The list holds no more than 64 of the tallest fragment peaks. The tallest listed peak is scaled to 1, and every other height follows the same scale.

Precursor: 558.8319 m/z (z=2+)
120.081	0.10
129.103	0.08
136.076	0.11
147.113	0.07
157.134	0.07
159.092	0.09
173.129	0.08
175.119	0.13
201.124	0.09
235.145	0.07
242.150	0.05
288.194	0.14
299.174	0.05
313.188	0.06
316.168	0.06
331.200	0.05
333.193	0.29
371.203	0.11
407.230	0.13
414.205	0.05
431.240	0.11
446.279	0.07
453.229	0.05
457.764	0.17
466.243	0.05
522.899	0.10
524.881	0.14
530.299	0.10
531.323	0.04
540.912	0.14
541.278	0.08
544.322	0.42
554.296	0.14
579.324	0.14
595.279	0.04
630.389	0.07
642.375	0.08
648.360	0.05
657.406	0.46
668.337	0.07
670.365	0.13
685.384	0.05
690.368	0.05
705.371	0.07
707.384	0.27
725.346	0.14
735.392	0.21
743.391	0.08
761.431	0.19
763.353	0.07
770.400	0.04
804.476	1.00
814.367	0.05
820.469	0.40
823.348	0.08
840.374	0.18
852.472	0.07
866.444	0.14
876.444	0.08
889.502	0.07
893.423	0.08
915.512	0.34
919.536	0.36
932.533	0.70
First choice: AIQFILQQR, probability 99%
Modifications: none | Molecular formula: C51H85N15O13 | Calculated monoisotopic mass: 1115.6451 Da | Precursor error: +3.7 ppm | Observed mass: 1115.649 Da | Order taken from the database: A1-I2
Peak annotations:
120.081	0.10 [immonium F]
129.103	0.08 [none]
136.076	0.11 [none]
147.113	0.07 [none]
157.134	0.07 [a2]
159.092	0.09 [none]
173.129	0.08 [none]
175.119	0.13 [y1]
201.124	0.09 [none]
235.145	0.07 [none]
242.150	0.05 [none]
288.194	0.14 [none]
299.174	0.05 [none]
313.188	0.06 [b3]
316.168	0.06 [none]
331.200	0.05 [none]
333.193	0.29 [none]
371.203	0.11 [none]
407.230	0.13 [none]
414.205	0.05 [none]
431.240	0.11 [y3]
446.279	0.07 [none]
453.229	0.05 [none]
457.764	0.17 [none]
466.243	0.05 [none]
522.899	0.10 [none]
524.881	0.14 [none]
530.299	0.10 [none]
531.323	0.04 [none]
540.912	0.14 [none]
541.278	0.08 [none]
544.322	0.42 [y4]
554.296	0.14 [none]
579.324	0.14 [none]
595.279	0.04 [none]
630.389	0.07 [none]
642.375	0.08 [none]
648.360	0.05 [none]
657.406	0.46 [y5]
668.337	0.07 [none]
670.365	0.13 [none]
685.384	0.05 [none]
690.368	0.05 [none]
705.371	0.07 [none]
707.384	0.27 [none]
725.346	0.14 [none]
735.392	0.21 [none]
743.391	0.08 [none]
761.431	0.19 [none]
763.353	0.07 [none]
770.400	0.04 [none]
804.476	1.00 [y6]
814.367	0.05 [none]
820.469	0.40 [none]
823.348	0.08 [none]
840.374	0.18 [none]
852.472	0.07 [none]
866.444	0.14 [none]
876.444	0.08 [none]
889.502	0.07 [none]
893.423	0.08 [none]
915.512	0.34 [y7-NH3]
919.536	0.36 [none]
932.533	0.70 [y7]
Probably mixed in: VRDWIC[Carbamidomethyl]DGNTFMR (3+, m/z 557.26): 371.203 = b3 | 453.229 = y3 | 670.365 = b5 | 725.346 = y6 | 840.374 = y7

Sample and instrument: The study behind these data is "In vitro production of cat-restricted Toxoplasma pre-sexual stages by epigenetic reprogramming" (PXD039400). Organisms in this study: Homo sapiens and Toxoplasma gondii RH. For digestion, trypsin was used. Which instrument? Q Exactive HF.